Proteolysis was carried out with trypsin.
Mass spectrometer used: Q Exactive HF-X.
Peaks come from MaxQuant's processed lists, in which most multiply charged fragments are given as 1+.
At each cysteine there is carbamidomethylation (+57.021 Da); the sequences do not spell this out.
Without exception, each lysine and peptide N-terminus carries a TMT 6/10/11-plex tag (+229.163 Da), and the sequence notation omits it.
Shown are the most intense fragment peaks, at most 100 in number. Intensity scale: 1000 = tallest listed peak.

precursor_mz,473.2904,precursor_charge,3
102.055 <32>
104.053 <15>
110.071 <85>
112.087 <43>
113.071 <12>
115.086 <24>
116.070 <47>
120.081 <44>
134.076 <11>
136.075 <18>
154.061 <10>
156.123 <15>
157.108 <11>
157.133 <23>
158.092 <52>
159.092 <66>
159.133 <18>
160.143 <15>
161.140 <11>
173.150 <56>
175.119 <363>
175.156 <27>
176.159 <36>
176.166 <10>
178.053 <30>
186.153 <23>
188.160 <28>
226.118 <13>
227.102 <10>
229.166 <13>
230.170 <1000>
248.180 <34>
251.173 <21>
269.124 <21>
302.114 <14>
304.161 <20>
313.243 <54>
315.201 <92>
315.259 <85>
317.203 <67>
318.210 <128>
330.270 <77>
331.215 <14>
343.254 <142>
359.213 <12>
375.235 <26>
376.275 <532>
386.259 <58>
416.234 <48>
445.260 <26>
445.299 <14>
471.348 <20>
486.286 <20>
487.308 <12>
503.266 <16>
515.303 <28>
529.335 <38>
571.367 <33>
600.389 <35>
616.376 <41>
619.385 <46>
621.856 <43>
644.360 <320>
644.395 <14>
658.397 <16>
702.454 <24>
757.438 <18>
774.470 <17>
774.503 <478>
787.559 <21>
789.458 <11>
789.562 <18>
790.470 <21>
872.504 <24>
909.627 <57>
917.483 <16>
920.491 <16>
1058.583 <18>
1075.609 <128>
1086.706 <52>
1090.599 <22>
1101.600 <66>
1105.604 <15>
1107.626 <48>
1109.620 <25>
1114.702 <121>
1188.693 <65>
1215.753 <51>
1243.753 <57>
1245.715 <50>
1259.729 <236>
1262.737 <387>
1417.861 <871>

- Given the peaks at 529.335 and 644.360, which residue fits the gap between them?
  For a gap of 115.025, the match is aspartate (D), with residue mass 115.027.

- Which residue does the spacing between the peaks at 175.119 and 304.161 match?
  The spacing of 129.042 matches glutamate (E), whose residue mass is 129.043.

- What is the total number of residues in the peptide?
  The peptide is 7 residues long.

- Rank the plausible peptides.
    IWDLKER (very strong, 99%)

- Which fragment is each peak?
  m/z 102.055: imm. E
m/z 112.087: imm. R-NH3
m/z 157.108: y1-H2O
m/z 158.092: y1-NH3
m/z 159.092: imm. W
m/z 175.119: y1
m/z 230.170: tag ion
m/z 304.161: y2
m/z 315.259: a1
m/z 331.215: y3²⁺
m/z 343.254: b1
m/z 529.335: b2
m/z 600.389: int LKE
m/z 644.360: b3
m/z 644.395: y3-NH3
m/z 757.438: b4
m/z 774.503: y4
m/z 872.504: y5-NH3
m/z 1058.583: y6-NH3
m/z 1075.609: y6
m/z 1086.706: a5
m/z 1114.702: b5
m/z 1215.753: a6
m/z 1243.753: b6
m/z 1417.861: precursor

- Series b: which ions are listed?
  b1, b2, b3, b4, b5 and b6.

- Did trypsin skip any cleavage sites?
  1; cleavage was missed after K5.